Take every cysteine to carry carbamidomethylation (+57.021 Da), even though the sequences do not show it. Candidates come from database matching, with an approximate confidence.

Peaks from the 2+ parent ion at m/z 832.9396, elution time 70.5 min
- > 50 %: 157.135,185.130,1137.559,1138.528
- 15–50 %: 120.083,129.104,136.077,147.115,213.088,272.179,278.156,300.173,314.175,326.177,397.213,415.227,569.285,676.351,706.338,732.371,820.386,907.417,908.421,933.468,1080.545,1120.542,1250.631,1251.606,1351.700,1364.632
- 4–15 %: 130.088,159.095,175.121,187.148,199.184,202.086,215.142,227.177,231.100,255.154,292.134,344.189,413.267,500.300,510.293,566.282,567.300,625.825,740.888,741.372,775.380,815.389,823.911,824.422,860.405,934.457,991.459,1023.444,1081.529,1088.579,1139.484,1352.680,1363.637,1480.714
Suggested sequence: ALETLGFLNHYQMK
Posterior probability: 99%
Competing matches: n/a
Modifications: none
Molecular formula: C76H117N19O21S
Monoisotopic mass: 1663.8392 Da
Explained intensity: 61%
From protein: Heterogeneous nuclear ribonucleoprotein L (HNRNPL, P14866)
Protein positions: 555-568
Taxon: Homo sapiens
Measured neutral mass: 1663.865 Da
Order not fixed by the main ion series: A1-L2, Y11-Q12
Ion assignments:
mz,ion
147.115,y1
278.156,y2
569.285,y4
706.338,y5
820.386,y6
933.468,y7
1080.545,y8
1137.559,y9
1250.631,y10
625.825,y10^2
1351.700,y11
676.351,y11^2
1480.714,y12
740.888,y12^2
185.130,b2
314.175,b3
415.227,b4
129.104,y1-H2O
130.088,y1-NH3
1120.542,y9-NH3
732.371,y12-NH3^2
397.213,b4-H2O
510.293,b5-H2O
157.135,a2
824.422,precursor-NH3^2
187.148,TL-CO internal
213.088,ET-H2O internal
215.142,TL internal
231.100,ET internal
292.134,YQ internal
120.083,imm. F
136.077,imm. Y

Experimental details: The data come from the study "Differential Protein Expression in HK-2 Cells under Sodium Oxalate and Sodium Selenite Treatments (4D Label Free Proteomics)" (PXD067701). The sample comes from Homo sapiens. Sample conditions: strain: HK-2; material: cells. Digestion protease: trypsin. Run on Q Exactive, fragmented with HCD.